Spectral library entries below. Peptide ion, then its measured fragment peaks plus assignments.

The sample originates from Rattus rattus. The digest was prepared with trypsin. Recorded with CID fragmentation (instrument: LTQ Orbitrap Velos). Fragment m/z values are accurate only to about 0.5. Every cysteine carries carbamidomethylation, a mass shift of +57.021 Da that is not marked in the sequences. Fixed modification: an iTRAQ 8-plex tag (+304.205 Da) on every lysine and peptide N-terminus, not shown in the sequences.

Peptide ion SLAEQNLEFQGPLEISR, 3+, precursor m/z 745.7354
	(262.22;10) (y2)
	(276.22;6)
	(375.37;16) (y3)
	(474.47;10) (b6(2+))
	(504.34;11) (y4)
	(505.37;9)
	(524.00;12) (y9(2+))
	(531.00;44) (b7(2+))
	(576.40;10) (b3)
	(586.65;10) (b8-18(2+))
	(595.53;35) (b8(2+))
	(668.83;9) (b9(2+))
	(669.59;10)
	(705.49;9) (b4)
	(714.51;37) (y6)
	(715.53;12) (y6 13C)
	(761.75;46) (b11(2+))
	(762.55;6)
	(771.55;100) (y7)
	(772.54;43) (y7 13C)
	(773.54;6)
	(833.56;11) (b5)
	(866.94;6) (b13(2+))
	(899.63;24) (y8)
	(900.60;9) (y8 13C)
	(931.27;25) (b14(2+))
	(932.09;6)
	(947.58;18) (b6)
	(948.58;6) (b6 13C)
	(987.82;18) (b15(2+))
	(1031.37;8) (b16(2+))
	(1046.64;22) (y9)
	(1047.65;11) (y9 13C)
	(1060.67;12) (b7)
	(1061.66;7) (b7 13C)
	(1175.64;9) (y10)
	(1176.65;7) (y10 13C)
	(1189.66;32) (b8)
	(1190.66;18) (b8 13C)
	(1336.69;6) (b9)
Confidence in the match: 0.99